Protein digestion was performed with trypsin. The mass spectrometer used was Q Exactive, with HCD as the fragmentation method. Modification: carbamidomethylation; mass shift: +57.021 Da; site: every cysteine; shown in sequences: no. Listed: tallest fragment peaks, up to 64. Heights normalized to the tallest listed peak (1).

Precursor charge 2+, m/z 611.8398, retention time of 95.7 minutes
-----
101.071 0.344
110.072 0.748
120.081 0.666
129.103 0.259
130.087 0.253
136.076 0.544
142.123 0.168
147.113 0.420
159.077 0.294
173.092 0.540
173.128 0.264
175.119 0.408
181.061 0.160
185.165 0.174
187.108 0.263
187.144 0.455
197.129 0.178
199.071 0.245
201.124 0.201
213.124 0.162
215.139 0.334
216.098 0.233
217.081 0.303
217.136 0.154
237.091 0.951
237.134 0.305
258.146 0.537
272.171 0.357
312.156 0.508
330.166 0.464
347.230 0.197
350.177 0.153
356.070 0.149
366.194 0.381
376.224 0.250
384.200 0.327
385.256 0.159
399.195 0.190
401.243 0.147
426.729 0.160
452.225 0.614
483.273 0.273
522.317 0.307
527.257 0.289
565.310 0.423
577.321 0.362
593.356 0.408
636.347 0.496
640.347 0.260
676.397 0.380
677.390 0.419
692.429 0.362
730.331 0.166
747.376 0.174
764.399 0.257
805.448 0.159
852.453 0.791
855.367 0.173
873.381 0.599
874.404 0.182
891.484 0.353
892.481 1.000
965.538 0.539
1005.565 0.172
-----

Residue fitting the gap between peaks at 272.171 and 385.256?
The residue matching the gap of 113.085 is leucine or isoleucine (L/I), residue mass 113.084.

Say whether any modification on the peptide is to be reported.
None to report.

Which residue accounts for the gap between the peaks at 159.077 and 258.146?
The interval measures 99.069 and matches valine (V), residue mass 99.068.

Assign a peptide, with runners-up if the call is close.
SAVLCVAHLPR [firm, 99%]

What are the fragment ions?
110.072 Imm-H | 159.077 b2 | 175.119 y1 | 258.146 b3 | 272.171 y2 | 385.256 y3 | 426.729 y7++ | 483.273 y8++ | 522.317 y4 | 593.356 y5 | 692.429 y6 | 852.453 y7 | 965.538 y8

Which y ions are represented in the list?
y1, y2, y3, y4, y5, y6, y7 and y8.